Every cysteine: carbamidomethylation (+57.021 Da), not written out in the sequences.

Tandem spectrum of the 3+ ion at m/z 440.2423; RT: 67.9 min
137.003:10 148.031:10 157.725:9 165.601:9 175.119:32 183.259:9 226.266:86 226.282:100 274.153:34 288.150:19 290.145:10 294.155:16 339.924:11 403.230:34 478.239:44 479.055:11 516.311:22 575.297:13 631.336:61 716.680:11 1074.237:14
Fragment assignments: 175.12 (y1), 290.15 (y2), 403.23 (y3), 516.31 (y4), 631.34 (y5), 478.24 (b5), 575.30 (b6), 288.15 (b6++), 294.16 (a3)
Suggested sequence: SPHGVPIDLLDR [99%]
Molecular formula: C58H95N17O18; Theoretical neutral mass: 1317.7041 Da; Error: +0.7 ppm; Matched intensity: 44%; Cleavages seen: 7 of 11; From protein: RuvB-like helicase (CHLRE_10g442700v5, A8II71); Organism: Chlamydomonas reinhardtii; Neutral mass: 1317.705 Da

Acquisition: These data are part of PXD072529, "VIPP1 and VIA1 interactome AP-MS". Species in the dataset: Synechocystis sp. PCC 6803 and Chlamydomonas reinhardtii. Experimental condition: extract: co-immunoprecipitation eluate, in-gel trypsin digest. Protease: trypsin. MS2 fragmentation method: HCD.